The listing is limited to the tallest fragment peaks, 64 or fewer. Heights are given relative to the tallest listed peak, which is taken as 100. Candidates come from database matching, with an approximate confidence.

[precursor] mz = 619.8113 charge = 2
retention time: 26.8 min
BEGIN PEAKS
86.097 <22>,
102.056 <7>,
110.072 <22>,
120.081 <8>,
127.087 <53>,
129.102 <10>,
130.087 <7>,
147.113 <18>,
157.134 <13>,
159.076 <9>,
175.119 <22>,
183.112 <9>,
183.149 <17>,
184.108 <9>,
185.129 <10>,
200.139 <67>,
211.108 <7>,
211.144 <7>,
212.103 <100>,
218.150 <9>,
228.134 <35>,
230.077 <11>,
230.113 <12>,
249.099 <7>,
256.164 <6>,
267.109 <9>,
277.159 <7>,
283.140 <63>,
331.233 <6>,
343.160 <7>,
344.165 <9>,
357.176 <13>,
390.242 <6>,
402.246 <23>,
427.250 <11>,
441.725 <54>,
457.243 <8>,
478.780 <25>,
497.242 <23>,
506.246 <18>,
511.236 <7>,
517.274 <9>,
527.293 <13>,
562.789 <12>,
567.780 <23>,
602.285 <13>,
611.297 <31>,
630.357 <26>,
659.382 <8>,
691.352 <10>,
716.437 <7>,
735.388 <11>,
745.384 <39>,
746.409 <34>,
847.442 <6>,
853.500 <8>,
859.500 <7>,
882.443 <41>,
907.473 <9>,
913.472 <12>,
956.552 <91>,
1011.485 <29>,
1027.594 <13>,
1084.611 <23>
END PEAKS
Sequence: NLEHDLDNIR [secure, 99%]
Calculated monoisotopic mass: 1237.6051 Da
Bonds covered: 8 of 9
Protein match: Myosin heavy chain, muscle (PSYICH_LOCUS1747, A0A9P0CBR1)
Residues: 1332-1341
Organism: Psylliodes chrysocephalus
Neutral mass: 1237.608 Da
Stretches of unproven order: N8-I9
Assignments: {"y(1)": 175.119, "y(3)": 402.246, "y(4)": 517.274, "y(5)": 630.357, "y(6)": 745.384, "y(7)": 882.443, "y(7)²⁺": 441.725, "y(8)": 1011.485, "y(8)²⁺": 506.246, "y(9)²⁺": 562.789, "b(2)": 228.134, "b(3)": 357.176, "y(8)-H2O²⁺": 497.242, "b(2)-NH3": 211.108, "a(2)": 200.139, "precursor-NH3²⁺": 611.297, "internal-LDN": 343.160, "Imm-L/I": 86.097, "Imm-E": 102.056, "Imm-H": 110.072}

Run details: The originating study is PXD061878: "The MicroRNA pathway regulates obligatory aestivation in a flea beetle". Biological source: Psylliodes chrysocephalus. Sample details: material: whole body, adult females (pool of 4). The digesting enzyme was trypsin. The instrument in this experiment was Q Exactive; ions were fragmented by HCD.